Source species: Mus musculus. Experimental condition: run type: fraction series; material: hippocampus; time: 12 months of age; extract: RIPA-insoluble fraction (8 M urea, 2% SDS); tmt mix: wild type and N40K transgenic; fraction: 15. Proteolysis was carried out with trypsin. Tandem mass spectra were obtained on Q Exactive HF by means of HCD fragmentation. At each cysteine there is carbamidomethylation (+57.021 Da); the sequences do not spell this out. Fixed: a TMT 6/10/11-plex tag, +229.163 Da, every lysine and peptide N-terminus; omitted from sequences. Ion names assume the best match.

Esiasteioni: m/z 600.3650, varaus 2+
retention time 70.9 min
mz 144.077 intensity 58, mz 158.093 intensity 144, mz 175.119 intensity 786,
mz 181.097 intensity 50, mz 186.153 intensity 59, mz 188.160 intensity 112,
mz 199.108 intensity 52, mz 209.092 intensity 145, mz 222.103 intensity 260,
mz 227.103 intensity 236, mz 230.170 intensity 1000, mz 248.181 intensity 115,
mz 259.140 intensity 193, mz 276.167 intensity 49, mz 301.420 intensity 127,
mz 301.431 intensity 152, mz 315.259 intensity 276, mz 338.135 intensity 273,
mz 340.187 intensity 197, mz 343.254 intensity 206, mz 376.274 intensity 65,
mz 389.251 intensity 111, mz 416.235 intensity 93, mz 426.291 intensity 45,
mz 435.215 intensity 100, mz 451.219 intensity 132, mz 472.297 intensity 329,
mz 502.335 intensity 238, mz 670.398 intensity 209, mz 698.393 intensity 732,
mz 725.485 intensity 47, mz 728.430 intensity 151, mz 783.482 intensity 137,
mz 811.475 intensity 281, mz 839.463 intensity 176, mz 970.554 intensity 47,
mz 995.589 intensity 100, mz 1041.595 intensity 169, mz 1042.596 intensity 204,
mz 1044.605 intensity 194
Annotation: {"175.119": "y1", "276.167": "y2", "389.251": "y3", "502.335": "y4", "343.254": "b1", "698.393": "b4", "811.475": "b5", "158.093": "y1-NH3", "259.140": "y2-NH3", "839.463": "y7-H2O", "315.259": "a1", "670.398": "a4", "783.482": "a5", "230.170": "cleaved tag"}
Plausible peptides:
1) LPEELITR 0.75
2) LEPELITR 0.20
The peaks leave doubt about the order of one residue pair.